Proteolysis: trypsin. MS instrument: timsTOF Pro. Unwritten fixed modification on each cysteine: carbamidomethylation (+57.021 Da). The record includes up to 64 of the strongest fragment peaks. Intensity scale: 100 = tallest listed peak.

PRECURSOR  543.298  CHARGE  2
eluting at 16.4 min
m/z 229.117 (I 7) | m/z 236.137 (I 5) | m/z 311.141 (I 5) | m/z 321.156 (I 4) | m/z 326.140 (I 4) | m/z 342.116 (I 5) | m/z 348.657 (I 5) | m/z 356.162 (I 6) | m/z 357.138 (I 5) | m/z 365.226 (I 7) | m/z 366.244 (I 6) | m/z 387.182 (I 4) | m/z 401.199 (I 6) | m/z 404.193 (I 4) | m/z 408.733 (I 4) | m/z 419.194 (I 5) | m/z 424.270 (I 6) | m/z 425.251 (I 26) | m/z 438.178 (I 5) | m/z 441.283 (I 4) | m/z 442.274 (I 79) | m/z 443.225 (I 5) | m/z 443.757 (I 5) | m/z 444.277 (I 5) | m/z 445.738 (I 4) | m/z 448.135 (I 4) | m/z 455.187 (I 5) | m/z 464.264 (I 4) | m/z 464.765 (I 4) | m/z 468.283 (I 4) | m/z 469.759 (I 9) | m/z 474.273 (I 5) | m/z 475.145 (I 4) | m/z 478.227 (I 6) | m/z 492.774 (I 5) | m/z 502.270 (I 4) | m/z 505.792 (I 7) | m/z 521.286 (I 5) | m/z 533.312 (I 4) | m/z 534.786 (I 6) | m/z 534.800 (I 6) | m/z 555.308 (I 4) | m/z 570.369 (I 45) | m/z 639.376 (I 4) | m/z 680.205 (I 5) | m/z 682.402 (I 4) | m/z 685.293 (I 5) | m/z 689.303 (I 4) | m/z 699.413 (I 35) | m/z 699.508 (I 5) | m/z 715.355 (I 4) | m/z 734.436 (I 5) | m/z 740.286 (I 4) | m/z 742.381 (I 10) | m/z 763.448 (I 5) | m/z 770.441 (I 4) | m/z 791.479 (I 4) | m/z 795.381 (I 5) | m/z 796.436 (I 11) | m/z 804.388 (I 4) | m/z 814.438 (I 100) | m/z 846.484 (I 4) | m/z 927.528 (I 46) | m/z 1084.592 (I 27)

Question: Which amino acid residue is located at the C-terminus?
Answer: R (arginine).

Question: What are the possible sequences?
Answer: GTLDEKPLGR
ID confidence: secure, 98%

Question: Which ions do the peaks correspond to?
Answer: 229.12 internal LD, 387.18 b4, 425.25 y4-NH3, 442.27 y4, 464.26 y8 2+, 464.77 y8 2+ 13C, 468.28 internal EKPL, 534.79 prec-NH3 2+, 570.37 y5, 699.41 y6, 796.44 y7-H2O, 814.44 y7, 927.53 y8

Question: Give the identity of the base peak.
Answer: The signal at m/z 814.438 is annotated y7: the last 7 residues (DEKPLGR), charge 1+.

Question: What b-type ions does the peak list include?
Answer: b4.